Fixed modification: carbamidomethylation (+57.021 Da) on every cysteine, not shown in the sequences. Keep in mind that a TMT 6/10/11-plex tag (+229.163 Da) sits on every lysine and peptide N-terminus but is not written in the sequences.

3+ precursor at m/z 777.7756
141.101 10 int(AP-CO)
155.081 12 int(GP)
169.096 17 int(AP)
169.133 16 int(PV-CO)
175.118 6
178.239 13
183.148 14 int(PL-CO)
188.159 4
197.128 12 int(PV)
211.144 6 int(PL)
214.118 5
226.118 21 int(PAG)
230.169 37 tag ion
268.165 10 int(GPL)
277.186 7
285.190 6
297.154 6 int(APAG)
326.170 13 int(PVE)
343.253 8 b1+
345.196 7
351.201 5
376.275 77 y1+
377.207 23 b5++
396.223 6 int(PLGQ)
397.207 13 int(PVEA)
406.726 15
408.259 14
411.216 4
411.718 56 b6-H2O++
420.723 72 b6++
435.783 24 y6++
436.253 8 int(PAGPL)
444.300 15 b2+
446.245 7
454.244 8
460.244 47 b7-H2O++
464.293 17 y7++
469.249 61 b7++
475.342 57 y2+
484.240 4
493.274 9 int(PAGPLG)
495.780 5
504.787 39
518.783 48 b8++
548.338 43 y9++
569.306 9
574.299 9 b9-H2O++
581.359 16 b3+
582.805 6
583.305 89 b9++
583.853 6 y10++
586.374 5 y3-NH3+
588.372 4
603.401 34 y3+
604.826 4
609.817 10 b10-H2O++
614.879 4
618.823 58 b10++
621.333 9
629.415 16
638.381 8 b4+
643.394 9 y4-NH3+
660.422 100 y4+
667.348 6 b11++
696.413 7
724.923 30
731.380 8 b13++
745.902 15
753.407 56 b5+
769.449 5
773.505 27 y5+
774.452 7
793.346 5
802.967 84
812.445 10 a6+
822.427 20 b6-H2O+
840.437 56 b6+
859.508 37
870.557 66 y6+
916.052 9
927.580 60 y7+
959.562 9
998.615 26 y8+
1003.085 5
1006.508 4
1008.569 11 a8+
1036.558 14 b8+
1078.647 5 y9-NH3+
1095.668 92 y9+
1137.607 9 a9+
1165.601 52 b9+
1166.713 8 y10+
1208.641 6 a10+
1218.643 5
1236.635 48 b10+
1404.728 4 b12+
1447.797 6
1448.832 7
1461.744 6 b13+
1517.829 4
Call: LTHGDSPVEAPAGPLGQVK - near certain, 99%
Mods: only the fixed ones | Elemental formula: C98[13C]8H173N25[15N]2O31 | Backbone bonds with an ion: 18 of 18 | Organism: Felis catus | Neutral mass: 2330.305 Da

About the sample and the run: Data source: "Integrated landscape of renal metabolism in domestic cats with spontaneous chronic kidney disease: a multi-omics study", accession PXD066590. The sample was prepared from Felis catus. Experimental condition: material: kidney cortex. Digested with trypsin. MS used: Orbitrap Fusion Lumos.